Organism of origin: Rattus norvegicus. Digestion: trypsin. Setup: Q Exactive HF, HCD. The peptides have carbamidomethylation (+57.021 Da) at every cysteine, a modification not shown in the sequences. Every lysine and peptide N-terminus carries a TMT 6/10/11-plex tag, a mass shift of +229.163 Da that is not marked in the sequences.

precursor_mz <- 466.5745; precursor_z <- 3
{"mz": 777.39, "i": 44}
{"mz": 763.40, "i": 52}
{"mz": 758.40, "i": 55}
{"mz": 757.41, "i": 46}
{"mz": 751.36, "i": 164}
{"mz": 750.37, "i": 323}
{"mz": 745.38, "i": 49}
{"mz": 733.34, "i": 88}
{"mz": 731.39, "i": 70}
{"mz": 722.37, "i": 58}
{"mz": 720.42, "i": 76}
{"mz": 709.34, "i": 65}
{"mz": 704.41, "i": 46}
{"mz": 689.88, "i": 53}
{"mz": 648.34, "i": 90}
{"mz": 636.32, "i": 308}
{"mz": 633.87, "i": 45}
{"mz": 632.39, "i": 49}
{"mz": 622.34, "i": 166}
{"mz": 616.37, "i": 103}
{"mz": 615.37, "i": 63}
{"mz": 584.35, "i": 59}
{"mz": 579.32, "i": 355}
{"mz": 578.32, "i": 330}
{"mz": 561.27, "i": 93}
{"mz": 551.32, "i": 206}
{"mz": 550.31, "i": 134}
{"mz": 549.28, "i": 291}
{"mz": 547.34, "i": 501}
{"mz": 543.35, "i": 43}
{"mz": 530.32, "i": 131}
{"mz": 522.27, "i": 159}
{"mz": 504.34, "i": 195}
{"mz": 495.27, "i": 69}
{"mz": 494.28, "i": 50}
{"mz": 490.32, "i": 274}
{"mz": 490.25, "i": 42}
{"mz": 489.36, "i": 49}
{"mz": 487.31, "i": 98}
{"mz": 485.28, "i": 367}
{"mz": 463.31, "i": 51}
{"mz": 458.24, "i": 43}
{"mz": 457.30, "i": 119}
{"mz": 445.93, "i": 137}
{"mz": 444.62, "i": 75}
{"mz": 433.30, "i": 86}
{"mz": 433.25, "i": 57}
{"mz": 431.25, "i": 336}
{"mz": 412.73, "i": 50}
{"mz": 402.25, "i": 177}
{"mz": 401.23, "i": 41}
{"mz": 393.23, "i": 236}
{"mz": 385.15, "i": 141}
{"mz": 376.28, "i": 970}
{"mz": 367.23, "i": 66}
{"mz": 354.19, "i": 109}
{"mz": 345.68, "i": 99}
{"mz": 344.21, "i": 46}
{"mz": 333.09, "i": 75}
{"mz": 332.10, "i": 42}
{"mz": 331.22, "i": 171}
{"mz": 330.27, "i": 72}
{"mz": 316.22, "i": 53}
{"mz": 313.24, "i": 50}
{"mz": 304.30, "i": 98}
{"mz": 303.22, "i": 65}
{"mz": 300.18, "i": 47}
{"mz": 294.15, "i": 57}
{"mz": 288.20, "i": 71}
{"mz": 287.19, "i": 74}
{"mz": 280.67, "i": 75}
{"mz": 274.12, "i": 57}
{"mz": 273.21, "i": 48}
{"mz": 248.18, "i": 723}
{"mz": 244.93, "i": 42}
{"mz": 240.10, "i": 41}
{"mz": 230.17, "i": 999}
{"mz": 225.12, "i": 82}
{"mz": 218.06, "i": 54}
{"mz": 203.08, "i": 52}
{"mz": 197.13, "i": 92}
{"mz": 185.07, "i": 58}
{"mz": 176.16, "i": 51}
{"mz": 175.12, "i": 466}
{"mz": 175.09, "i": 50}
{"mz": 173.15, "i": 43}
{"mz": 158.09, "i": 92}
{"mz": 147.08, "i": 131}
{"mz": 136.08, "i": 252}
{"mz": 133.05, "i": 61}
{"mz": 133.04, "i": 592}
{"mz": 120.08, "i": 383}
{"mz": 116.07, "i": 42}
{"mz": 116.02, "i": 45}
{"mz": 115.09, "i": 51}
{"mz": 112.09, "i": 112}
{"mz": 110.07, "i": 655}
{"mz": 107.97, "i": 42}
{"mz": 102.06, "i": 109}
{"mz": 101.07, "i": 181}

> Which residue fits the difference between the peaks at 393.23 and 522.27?
The residue mass of glutamate (E) is 129.04, which matches the gap of 129.04.

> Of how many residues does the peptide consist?
9 residues long.

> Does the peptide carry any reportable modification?
Modified: yes (oxidation on M6).

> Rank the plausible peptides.
YENNVM[Oxidation]NIR
Confidence: very high

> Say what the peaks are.
230.17 = tag ion, 175.12 = y1, 485.28 = y4-CH4SO, 750.37 = b4, 636.32 = b3, 549.28 = y4, 136.08 = imm. Y, 393.23 = b1, 402.25 = y3, 522.27 = b2, 112.09 = imm. R-NH3, 102.06 = imm. E, 158.09 = y1-NH3, 648.34 = y5, 733.34 = b4-NH3, 288.20 = y2, 584.35 = y5-CH4SO, 722.37 = a4, 494.28 = a2

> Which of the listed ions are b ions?
b1, b2, b3 and b4.

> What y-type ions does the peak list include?
y1, y2, y3, y4 and y5.

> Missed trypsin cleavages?
No, none.

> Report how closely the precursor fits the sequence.
Against the calculated m/z of 466.5730, the error is +3.2 ppm.